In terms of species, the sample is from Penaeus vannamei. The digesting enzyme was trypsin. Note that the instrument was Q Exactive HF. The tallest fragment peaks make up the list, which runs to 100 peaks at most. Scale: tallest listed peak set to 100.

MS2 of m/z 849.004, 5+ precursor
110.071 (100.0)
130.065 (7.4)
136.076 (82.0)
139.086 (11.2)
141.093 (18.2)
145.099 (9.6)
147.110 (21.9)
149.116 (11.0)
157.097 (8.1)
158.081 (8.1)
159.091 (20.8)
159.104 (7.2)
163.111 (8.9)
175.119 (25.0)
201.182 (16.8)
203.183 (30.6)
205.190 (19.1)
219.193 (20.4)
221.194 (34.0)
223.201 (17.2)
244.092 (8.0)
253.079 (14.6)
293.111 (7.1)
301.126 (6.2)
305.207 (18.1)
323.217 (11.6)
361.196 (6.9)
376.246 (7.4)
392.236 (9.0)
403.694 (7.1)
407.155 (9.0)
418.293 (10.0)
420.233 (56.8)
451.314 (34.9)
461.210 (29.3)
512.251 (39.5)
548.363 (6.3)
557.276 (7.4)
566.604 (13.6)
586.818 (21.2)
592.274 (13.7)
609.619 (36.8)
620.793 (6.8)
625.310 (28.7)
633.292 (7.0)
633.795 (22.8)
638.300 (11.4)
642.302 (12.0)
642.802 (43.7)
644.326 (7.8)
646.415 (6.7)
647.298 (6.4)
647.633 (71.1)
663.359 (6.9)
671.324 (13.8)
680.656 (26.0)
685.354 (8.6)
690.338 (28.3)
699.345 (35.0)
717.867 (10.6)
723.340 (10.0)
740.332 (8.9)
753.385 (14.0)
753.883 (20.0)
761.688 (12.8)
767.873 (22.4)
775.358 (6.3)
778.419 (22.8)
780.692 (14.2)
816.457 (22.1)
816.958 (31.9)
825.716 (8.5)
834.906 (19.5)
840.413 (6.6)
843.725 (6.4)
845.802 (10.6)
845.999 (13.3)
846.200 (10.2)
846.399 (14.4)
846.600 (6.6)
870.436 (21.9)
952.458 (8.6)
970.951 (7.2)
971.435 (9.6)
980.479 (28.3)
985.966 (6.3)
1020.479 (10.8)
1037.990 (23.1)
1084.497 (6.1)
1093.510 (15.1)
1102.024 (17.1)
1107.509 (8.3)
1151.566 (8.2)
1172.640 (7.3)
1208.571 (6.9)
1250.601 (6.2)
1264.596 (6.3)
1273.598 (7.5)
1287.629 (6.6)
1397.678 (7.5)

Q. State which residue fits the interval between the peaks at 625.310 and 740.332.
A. The residue matching the gap of 115.022 is aspartate (D), residue mass 115.027.

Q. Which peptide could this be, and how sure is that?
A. [iTRAQ8plex]-NDRDDYVTIHYENVQDGYAYAFDK[iTRAQ8plex]DTYWR [fairly confident, 95%]

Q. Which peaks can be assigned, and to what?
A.
110.071	imm. H
136.076	imm. Y
159.091	imm. W
175.119	y(1)
361.196	y(2)
407.155	int YEN
586.818	y(6)²⁺
625.310	y(4)
633.795	b(8)-NH3²⁺
642.302	b(8)²⁺
644.326	y(7)²⁺
647.298	b(13)³⁺
663.359	int DK[iTRAQ8plex]D
690.338	b(9)-NH3²⁺
717.867	y(8)²⁺
740.332	y(5)
753.385	y(9)²⁺
753.883	y(9)²⁺+i
834.906	y(10)²⁺
840.413	b(11)-NH3²⁺
870.436	y(11)²⁺
980.479	y(13)²⁺
1020.479	y(22)³⁺
1037.990	y(14)²⁺
1093.510	y(15)-NH3²⁺
1102.024	y(15)²⁺
1151.566	y(16)²⁺
1172.640	y(6)
1208.571	y(17)²⁺
1264.596	y(18)-NH3²⁺

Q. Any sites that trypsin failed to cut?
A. 2 left uncut: after R3 and K24.